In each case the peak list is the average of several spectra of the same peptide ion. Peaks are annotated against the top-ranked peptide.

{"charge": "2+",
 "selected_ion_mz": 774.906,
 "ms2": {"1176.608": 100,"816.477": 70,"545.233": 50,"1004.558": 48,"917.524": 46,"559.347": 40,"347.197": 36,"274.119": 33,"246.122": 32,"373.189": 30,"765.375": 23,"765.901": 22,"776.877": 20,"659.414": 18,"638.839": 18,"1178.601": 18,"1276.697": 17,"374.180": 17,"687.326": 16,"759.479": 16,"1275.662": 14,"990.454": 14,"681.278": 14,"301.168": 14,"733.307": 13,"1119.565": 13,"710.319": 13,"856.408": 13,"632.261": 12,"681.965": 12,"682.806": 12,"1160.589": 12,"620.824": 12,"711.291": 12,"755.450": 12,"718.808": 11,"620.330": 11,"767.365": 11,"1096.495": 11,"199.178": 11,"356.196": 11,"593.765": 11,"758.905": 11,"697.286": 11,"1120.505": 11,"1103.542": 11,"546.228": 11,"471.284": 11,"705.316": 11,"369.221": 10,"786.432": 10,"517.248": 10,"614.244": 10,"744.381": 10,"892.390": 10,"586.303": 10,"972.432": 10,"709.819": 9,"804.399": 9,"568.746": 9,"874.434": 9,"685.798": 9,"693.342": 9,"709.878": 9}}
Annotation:
ion	m/z
a2	246.122
b2	274.119
y3	347.197
b3	373.189
b5	545.233
b5 iso1	546.228
y5	559.347
b6-H2O	614.244
b6	632.261
a7	705.316
b7	733.307
y7	759.479
precursor-H2O(2+)	765.901
y8	816.477
y9	917.524
b10-H2O	972.432
b10	990.454
y10	1004.558
b11	1103.542
y11	1119.565
y12	1176.608
y13	1275.662
Matches:
1. C(+57.02)LVGDSTGTVLVTAR	99%
Modifications: carbamidomethylation on C1 | Calculated monoisotopic mass: 1547.7977 Da | Backbone bonds with an ion: 10 of 14 | Residues the ladder does not order: C1-L2, T9-V10, T13-R15

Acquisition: The biological material was derived from Zea mays. Ions fragmented via CID.